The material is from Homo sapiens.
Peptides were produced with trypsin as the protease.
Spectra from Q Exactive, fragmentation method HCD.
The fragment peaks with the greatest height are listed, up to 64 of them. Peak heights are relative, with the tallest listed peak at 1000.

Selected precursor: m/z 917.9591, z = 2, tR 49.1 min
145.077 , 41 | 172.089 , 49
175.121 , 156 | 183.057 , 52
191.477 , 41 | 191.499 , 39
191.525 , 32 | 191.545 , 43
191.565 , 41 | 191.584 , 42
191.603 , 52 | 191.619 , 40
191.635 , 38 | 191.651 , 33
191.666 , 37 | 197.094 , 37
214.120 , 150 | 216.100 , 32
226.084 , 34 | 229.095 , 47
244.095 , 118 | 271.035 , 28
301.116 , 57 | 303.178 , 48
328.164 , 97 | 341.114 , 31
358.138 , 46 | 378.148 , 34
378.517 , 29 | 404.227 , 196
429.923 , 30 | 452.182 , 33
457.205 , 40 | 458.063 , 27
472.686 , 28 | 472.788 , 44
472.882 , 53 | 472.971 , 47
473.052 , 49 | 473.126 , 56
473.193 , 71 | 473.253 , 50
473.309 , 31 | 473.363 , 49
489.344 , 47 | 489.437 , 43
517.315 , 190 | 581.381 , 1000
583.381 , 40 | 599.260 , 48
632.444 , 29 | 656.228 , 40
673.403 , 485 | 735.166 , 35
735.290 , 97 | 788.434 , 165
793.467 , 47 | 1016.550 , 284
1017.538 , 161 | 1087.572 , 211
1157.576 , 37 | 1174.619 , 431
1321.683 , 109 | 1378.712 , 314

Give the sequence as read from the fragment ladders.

The precursor, m/z 917.9591 with charge state 2+, has neutral mass 1833.904 Da.

y series (read from the C-terminus; start 19.018, water plus a proton):
y1 175.121: +156.103 = R
y2 303.178: +128.057 = Q
y3 404.227: +101.049 = T
y4 517.315: +113.088 = L/I
y 673.403: +156.088 = a gap, perhaps R, or G + V
y 788.434: +115.031 = D
y 1016.550: +228.116 = a gap, perhaps D + L/I, or E + V
y 1087.572: +71.022 = A
y 1174.619: +87.047 = S
y 1321.683: +147.064 = F
y 1378.712: +57.029 = G
Whole peptide (MH+) minus the last y ion: 456.20 = a gap of unknown composition

b-ion ladder, read starting at the N-terminus, from a single proton (1.007):
b2 214.120: +213.113 = a gap, perhaps G + R, or N + V
b3 328.164: +114.044 = N
b4 457.205: +129.041 = E

Partial sequence: <213.113>NEGFSA<228.116>D<156.088>LTQR. L is written for L/I.

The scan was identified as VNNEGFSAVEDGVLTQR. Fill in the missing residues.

213.113 Da is VN, whose residues add up to 213.111.
228.116 Da is VE, whose residues add up to 228.111.
156.088 Da is GV, whose residues add up to 156.090.
Whole peptide: calculated 1833.886 Da, measured 1833.904.

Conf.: 0.99
What each peak is:
175.12 → y1
197.09 → b2-NH3
214.12 → b2
216.10 → internal-NE-CO
226.08 → internal-NE-H2O
229.10 → internal-NN
244.10 → internal-NE
301.12 → internal-NEG
303.18 → y2
328.16 → b3
358.14 → internal-NNE
404.23 → y3
457.21 → b4
517.32 → y4
673.40 → y6
788.43 → y7
1016.55 → y9
1087.57 → y10
1157.58 → y11-NH3
1174.62 → y11
1321.68 → y12
1378.71 → y13